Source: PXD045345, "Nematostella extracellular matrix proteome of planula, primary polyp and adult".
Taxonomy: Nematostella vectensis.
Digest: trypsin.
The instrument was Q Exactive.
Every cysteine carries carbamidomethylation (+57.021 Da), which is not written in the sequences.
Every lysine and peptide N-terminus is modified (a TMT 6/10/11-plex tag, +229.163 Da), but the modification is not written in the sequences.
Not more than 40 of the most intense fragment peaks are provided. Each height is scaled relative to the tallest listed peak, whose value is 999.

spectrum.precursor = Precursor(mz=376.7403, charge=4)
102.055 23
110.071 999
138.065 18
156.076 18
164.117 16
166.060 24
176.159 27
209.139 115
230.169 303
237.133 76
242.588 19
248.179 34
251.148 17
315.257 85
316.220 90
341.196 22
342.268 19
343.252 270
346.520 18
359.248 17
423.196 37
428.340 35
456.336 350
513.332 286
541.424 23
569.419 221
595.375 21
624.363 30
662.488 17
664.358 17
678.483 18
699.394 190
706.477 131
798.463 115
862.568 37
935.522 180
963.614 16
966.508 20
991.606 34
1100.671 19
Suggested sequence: ILIHVGEHK
Certainty: 99%
Modified residues: only the fixed ones | Calculated monoisotopic mass: 1502.9339 Da | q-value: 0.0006 | From protein: Protein kinase domain-containing protein (NEMVEDRAFT_v1g94997, A7RVT8) | Precursor neutral mass: 1502.932 Da
Labelled peaks: 110.07 = immonium H, 456.34 = b2, 230.17 = whole tag, 513.33 = y2, 343.25 = b1, 569.42 = b3, 699.39 = y4, 935.52 = y6, 706.48 = b4, 209.14 = int(HV-CO), 798.46 = y5, 315.26 = a1, 237.13 = int(HV), 862.57 = b6, 423.20 = int(HVGE), 428.34 = a2, 991.61 = b7, 624.36 = y3-H2O, 102.06 = immonium E, 541.42 = a3, 341.20 = y4-H2O++, 678.48 = a4, 359.25 = y1-NH3, 251.15 = int(IH), 963.61 = a7